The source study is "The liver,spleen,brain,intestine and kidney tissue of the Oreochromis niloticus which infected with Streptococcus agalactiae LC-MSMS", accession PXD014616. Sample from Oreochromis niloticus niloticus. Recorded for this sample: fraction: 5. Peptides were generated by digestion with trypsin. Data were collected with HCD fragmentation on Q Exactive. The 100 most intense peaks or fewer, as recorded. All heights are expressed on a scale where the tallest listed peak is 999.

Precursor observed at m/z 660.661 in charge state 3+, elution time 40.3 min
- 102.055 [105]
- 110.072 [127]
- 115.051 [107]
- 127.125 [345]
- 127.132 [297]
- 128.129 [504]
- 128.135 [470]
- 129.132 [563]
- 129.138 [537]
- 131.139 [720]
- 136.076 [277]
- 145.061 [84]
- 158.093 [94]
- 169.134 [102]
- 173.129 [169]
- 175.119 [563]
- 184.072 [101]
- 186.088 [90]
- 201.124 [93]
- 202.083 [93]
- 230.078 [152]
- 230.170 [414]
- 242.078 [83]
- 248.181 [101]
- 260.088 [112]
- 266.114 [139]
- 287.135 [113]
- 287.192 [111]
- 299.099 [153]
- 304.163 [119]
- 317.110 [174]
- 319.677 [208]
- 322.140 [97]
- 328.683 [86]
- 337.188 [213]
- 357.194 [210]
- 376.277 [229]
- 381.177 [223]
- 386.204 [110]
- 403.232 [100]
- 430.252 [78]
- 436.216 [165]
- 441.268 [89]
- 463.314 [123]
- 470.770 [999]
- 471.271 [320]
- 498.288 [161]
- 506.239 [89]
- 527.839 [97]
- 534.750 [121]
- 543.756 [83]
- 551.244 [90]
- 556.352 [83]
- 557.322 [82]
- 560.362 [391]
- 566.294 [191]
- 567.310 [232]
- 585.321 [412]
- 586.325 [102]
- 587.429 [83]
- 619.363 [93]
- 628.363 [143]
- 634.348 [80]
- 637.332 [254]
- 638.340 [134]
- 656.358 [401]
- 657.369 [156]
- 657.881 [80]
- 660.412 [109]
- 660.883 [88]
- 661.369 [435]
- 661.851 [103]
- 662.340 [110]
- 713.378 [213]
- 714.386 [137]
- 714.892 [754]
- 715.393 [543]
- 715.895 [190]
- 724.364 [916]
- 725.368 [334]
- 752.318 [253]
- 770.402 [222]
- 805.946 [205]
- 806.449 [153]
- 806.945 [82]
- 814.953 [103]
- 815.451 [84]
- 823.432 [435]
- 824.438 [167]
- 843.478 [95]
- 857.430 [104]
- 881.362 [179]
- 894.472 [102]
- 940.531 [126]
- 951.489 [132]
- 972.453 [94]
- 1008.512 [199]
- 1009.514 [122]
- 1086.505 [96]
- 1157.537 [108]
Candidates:
1) (+229.16)-GPGGSAGGSDGGAVSAYVER [confident, 99%]
Calculated monoisotopic mass: 1978.9547 Da | Intensity explained: 57% | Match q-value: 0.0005 | Source protein: Adenylyl cyclase-associated protein (CAP1, I3K7S3) | Position in protein: 23-42 | Taxon: Oreochromis niloticus | Precursor neutral mass: 1978.961 Da | Peptide ends: one end was not made by the enzyme | Order taken from the database: P2-G3
Annotation: 724.36 y6+ | 131.14 tag reporter | 129.13 tag reporter | 175.12 y1+ | 129.14 tag reporter | 128.13 tag reporter | 128.14 tag reporter | 823.43 y7+ | 230.17 tag ion | 585.32 b5+ | 656.36 b6+ | 127.13 tag reporter | 725.37 y6+ isotope | 127.13 tag reporter | 136.08 Y immonium | 637.33 y5+ | 567.31 b5-H2O+ | 770.40 b8+ | 713.38 b7+ | 1008.51 y10+ | 566.29 y4+ | 317.11 int. GGSD | 824.44 y7+ isotope | 498.29 b4+ | 230.08 int. DGG | 628.36 a6+ | 714.39 b7+ isotope | 638.34 y5+ isotope | 951.49 y9+ | 1009.51 y10+ isotope | 304.16 y2+ | 287.14 y2-NH3+ | 260.09 int. GSD | 287.19 b1+ | 386.20 y3-NH3+ | 1157.54 b13+ | 102.06 E immonium | 857.43 b9+ | 894.47 y8+ | 586.33 b5+ isotope | 184.07 int. GGS-H2O | 403.23 y3+ | 322.14 int. SAY | 1086.51 b12+ | 158.09 y1-NH3+ | 972.45 b10+ | 202.08 int. GGS | 186.09 int. AGG | 441.27 b3+ | 242.08 int. GSD-H2O | 557.32 a5+